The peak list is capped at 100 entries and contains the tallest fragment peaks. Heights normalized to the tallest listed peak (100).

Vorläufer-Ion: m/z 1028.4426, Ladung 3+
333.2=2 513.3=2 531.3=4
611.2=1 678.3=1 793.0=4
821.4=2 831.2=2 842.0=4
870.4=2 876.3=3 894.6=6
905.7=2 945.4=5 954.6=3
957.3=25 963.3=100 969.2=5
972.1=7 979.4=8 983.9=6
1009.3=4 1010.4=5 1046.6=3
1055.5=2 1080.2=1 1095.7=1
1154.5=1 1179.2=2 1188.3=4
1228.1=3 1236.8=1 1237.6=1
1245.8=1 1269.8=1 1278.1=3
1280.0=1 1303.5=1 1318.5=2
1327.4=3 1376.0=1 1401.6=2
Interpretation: [+229.1629]-VSDS[+79.9663]ESEGPQK[+229.1629]GPAS[+79.9663]DSETEDASR
Reliability: weak, 45%
Other candidates: [+229.1629]-VS[+79.9663]DSESEGPQK[+229.1629]GPAS[+79.9663]DSETEDASR (very weak, 30%); [+229.1629]-VSDSES[+79.9663]EGPQK[+229.1629]GPAS[+79.9663]DSETEDASR (very weak, 15%)
Same sequence; the site is what is uncertain.
Organism: Homo sapiens | Precursor neutral mass: 3082.306 Da
Peak annotations for the first candidate: y3 333.2 | y9 1009.3 | b3 531.3 | b11²⁺ 842.0 | b14²⁺ 954.6 | y8-H2O 876.3 | y13-H3PO4 1303.5 | y17-H3PO4²⁺ 972.1 | y21-H3PO4²⁺ 1228.1 | b3-H2O 513.3 | b7-H3PO4 945.4 | b11-H3PO4²⁺ 793.0 | b14-H3PO4²⁺ 905.7 | b16-H3PO4²⁺ 1046.6 | b21-H3PO4²⁺ 1327.4

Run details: The sample was prepared from Homo sapiens. Experimental condition: strain: ALL-5 primary acute lymphoblastic leukemia cells; material: cells (G1 phase, elutriated); health: acute lymphoblastic leukemia; medium: Iscove's Modified Dulbecco's Medium with supplements; extract: phosphopeptide enriched (TiO2 and Fe-NTA). Cleavage enzyme: trypsin. Analysis was carried out on Orbitrap Fusion Lumos. MS2 resolution: low (0.5 m/z tolerance).